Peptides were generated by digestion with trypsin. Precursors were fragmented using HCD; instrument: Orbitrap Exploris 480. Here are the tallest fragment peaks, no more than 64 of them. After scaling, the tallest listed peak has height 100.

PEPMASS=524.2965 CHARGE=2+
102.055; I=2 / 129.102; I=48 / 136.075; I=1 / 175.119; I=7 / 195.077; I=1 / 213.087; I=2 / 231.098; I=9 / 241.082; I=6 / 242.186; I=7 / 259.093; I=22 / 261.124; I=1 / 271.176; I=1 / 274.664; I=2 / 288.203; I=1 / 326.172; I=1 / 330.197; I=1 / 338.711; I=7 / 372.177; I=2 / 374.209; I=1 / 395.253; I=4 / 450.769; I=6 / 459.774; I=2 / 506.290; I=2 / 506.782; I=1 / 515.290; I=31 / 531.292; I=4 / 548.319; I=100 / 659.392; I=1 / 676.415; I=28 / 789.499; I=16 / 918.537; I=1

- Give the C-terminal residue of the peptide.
  Arginine (R).

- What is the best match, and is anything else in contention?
  EEIKPYLR
Confidence: 0.99

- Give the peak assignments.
  175.119 y_1; 288.203 y_2; 548.319 y_4; 274.664 y_4²⁺; 676.415 y_5; 338.711 y_5²⁺; 789.499 y_6; 395.253 y_6²⁺; 918.537 y_7; 459.774 y_7²⁺; 259.093 b_2; 372.177 b_3; 271.176 y_2-NH3; 531.292 y_4-NH3; 659.392 y_5-NH3; 330.197 y_5-NH3²⁺; 450.769 y_7-H2O²⁺; 241.082 b_2-H2O; 102.055 a_1; 231.098 a_2; 515.290 prec-H2O²⁺; 242.186 internal-IK; 261.124 internal-PY; 374.209 internal-PYL; 136.075 imm Y

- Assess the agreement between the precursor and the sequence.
  Calc. m/z 524.2953, error +2.3 ppm.